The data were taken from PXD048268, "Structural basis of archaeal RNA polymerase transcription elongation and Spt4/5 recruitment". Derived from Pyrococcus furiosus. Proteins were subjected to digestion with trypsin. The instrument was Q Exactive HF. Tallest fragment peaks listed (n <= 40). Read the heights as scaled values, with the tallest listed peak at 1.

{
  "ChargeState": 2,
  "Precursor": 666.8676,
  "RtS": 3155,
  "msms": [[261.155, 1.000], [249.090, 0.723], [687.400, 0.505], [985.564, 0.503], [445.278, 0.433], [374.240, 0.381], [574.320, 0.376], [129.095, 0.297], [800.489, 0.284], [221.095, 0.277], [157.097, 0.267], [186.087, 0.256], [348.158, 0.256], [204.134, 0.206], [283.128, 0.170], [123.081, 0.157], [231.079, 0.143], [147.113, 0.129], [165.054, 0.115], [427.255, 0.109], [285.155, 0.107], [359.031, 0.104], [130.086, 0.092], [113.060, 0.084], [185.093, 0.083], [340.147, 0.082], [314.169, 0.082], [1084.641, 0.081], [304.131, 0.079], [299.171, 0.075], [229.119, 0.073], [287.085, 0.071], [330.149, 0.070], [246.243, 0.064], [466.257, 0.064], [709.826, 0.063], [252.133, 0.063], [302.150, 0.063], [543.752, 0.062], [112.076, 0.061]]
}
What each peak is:
y1-17 130.086
y1 147.113
internal VG 157.097
b2-64 185.093
internal GQ 186.087
y2 204.134
a2 221.095
b2-18 231.079
b2 249.090
y3 261.155
internal VGQ 285.155
internal GQL 299.171
internal IEA 314.169
b3-18 330.149
b3 348.158
y4 374.240
internal LIEA 427.255
y5 445.278
y6 574.320
y7 687.400
y8 800.489
y10 985.564
y11 1084.641
Leading candidate: M[Oxidation]TVGQLIEAIGGK 99%
PTMs: oxidation on M1
Molecular formula: C57H101N15O19S
Theoretical neutral mass: 1331.7119 Da
Error: +6.6 ppm
Backbone bonds with an ion: 10 of 12
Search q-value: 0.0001
Species: Pyrococcus furiosus
Order taken from the database: M1-T2, G4-Q5